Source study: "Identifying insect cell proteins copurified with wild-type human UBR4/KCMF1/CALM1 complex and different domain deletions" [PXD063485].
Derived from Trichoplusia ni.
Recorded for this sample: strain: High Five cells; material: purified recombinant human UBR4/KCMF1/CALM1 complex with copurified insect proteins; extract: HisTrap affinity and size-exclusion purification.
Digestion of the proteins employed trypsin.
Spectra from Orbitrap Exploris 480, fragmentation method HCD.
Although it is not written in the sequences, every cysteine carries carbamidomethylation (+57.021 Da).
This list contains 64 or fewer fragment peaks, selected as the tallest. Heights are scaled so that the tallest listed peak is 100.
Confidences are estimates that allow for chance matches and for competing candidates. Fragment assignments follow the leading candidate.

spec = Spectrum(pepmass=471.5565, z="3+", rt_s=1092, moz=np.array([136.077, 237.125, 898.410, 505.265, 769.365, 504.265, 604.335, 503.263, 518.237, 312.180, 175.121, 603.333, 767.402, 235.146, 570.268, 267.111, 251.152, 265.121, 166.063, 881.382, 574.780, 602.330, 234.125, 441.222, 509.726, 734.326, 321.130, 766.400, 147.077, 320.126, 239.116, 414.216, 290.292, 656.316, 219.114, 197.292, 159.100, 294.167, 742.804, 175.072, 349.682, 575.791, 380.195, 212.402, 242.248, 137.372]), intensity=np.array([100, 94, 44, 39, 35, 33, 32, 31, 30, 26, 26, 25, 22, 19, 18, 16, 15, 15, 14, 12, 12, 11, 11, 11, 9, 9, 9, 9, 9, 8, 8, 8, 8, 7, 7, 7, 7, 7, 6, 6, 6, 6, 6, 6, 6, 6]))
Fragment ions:
m/z 175.121: y1
m/z 312.180: y2
m/z 441.222: y3
m/z 570.268: y4
m/z 769.365: y6
m/z 898.410: y7
m/z 518.237: y8^2
m/z 574.780: y9^2
m/z 656.316: y10^2
m/z 265.121: b2
m/z 881.382: y7-NH3
m/z 509.726: y8-NH3^2
m/z 237.125: a2
m/z 239.116: internal-HE-CO
m/z 251.152: internal-LH
m/z 267.111: internal-HE
m/z 380.195: internal-LHE
m/z 414.216: internal-YLH
m/z 136.077: Imm-Y
Suggested sequence: TYLHEAQEEHR (99%)
Monoisotopic mass: 1411.6480 Da | Neutral mass: 1411.648 Da | Order taken from the database: A6-Q7